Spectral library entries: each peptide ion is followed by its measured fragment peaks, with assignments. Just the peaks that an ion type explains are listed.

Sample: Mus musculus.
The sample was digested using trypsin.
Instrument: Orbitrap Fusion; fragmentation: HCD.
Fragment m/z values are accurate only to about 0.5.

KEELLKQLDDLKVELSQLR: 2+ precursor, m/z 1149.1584
<pre>
1429.9 <225> = y12 M+1
1428.8 <232> = y12
1325.7 <183> = b11
1316.8 <191> = y11 M+1
1315.8 <326> = y11
1213.6 <154> = b10 M+1
1212.8 <281> = b10
1201.7 <383> = y10 M+1
1200.7 <479> = y10
1140.5 <1000> = precursor-18^2+
1098.6 <189> = b9 M+1
1097.6 <308> = b9
1085.5 <823> = y9 or y18^2+
982.7 <252> = b8
972.6 <170> = y8
869.5 <181> = b7
851.5 <218> = b7-18
844.5 <261> = y7
843.1 <172> = y14^2+
745.4 <303> = y6
742.4 <150> = b6 M+1
741.5 <454> = b6
616.4 <227> = y5
614.4 <181> = b5 M+1
613.4 <500> = b5
585.3 <226> = a5
503.3 <189> = y4
500.3 <180> = b4
359.2 <168> = a3
</pre>
Confidence in the match: very strong, 99%

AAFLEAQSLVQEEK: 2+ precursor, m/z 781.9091
<pre>
1273.6 <401> = y11
1161.6 <543> = y10 M+1
1160.6 <940> = y10
1032.6 <565> = y9 M+1
1031.6 <1000> = y9
960.5 <431> = y8
833.4 <279> = y7 M+1
832.4 <733> = y7
632.4 <387> = y5
628.4 <266> = y11-18^2+
533.3 <388> = y4
515.3 <280> = y4-18 or b5-17
405.2 <235> = y3
290.2 <820> = b3
147.1 <258> = y1
129.1 <472> = y1-18
120.2 <411> = immonium F
</pre>
Confidence in the match: very strong, 99%

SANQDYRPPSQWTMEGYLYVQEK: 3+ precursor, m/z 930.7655
<pre>
1360.6 <375> = y11
1259.7 <946> = y10 or y20^2+
1244.6 <370> = b11
1195.8 <969> = y19^2+
1138.3 <759> = y18^2+
1128.6 <631> = y9
1056.8 <554> = y17^2+
1000.5 <446> = y8 M+1
999.5 <1000> = y8
978.7 <620> = y16^2+
835.4 <732> = b7
779.5 <444> = y6
766.5 <495> = b13^2+
757.6 <274> = b13-18^2+
666.4 <473> = y5
503.3 <488> = y4
404.2 <405> = y3
129.1 <752> = y1-18
</pre>
Confidence in the match: very strong, 99%

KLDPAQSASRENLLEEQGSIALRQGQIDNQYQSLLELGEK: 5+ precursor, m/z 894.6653
<pre>
1180.7 <159> = y10 M+1
1179.6 <227> = y10
1152.5 <292> = y20^2+
1119.5 <157> = b21^2+
1098.0 <1000> = b30^3+
1027.7 <268> = b19^2+
1016.6 <461> = y9
999.5 <156> = y9-17
978.6 <247> = b27^3+
955.7 <196> = b17^2+
941.1 <709> = b26^3+
889.6 <327> = y8 M+1
888.6 <550> = y8
705.8 <104> = b13^2+
689.5 <122> = y6 M+1
688.4 <228> = y6
649.6 <99> = b12^2+
575.4 <155> = y5
446.3 <178> = y4
357.2 <201> = b3
333.2 <169> = y3
147.1 <107> = y1
136.1 <262> = immonium Y
129.1 <182> = y1-18
</pre>
Confidence in the match: very strong, 99%

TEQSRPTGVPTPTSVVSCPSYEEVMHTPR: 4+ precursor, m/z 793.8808
<pre>
1346.6 <118> = y11 M+1
1345.6 <187> = y11
1155.6 <280> = b11 M+1
1154.6 <379> = b11
1010.2 <454> = y18^2+
961.7 <238> = y17^2+
957.6 <436> = b9 M+1
956.5 <1000> = b9
911.2 <285> = y16^2+
869.4 <116> = y7
867.7 <152> = y15^2+
857.5 <138> = b8
818.1 <576> = y14^2+
768.6 <494> = y13^2+
725.0 <227> = y12^2+
673.7 <736> = y18^3+ or y11^2+
641.3 <141> = y5
602.4 <122> = b5
510.3 <113> = y4
478.9 <120> = b9^2+
373.3 <176> = y3
272.2 <123> = y2
136.0 <124> = immonium Y
</pre>
Confidence in the match: very strong, 99%